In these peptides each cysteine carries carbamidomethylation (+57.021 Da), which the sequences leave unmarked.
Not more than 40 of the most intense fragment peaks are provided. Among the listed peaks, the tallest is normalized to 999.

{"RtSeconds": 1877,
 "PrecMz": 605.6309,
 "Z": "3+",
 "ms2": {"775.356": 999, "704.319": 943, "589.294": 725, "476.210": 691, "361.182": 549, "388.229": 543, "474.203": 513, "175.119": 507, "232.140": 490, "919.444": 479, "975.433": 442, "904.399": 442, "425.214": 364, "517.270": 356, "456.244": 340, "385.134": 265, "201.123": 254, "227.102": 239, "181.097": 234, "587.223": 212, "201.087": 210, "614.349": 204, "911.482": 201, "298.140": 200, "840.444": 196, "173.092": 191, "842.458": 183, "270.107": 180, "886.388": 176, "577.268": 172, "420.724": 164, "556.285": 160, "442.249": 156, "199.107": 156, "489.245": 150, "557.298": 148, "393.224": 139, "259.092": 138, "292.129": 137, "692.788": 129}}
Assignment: KVKEEPEAEADLDEGR
P(correct): 0.99
Mods: none
Chemical formula: C75H123N21O31
Mass error: +0.8 ppm
Explained intensity: 66%
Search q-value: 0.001
Precursor neutral mass: 1813.871 Da
Residues whose order the peaks leave open: K1-E5, P6-E7
Identified fragments: 175.119 [y1]; 232.140 [y2]; 361.182 [y3]; 181.097 [y3^2]; 476.210 [y4]; 589.294 [y5]; 704.319 [y6]; 775.356 [y7]; 904.399 [y8]; 975.433 [y9]; 614.349 [b5]; 840.444 [b7]; 420.724 [b7^2]; 911.482 [b8]; 456.244 [b8^2]; 556.285 [b10^2]; 886.388 [y8-18]; 173.092 [internal EA-28]; 199.107 [internal EP-28]; 201.087 [internal EA]; 227.102 [internal EP]; 259.092 [internal EE]; 298.140 [internal PEA]

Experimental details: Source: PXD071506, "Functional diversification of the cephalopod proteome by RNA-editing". The study's record names Homo sapiens and Doryteuthis pealeii. Protease: trypsin. Note that the data were acquired on Orbitrap Exploris 480 with HCD fragmentation.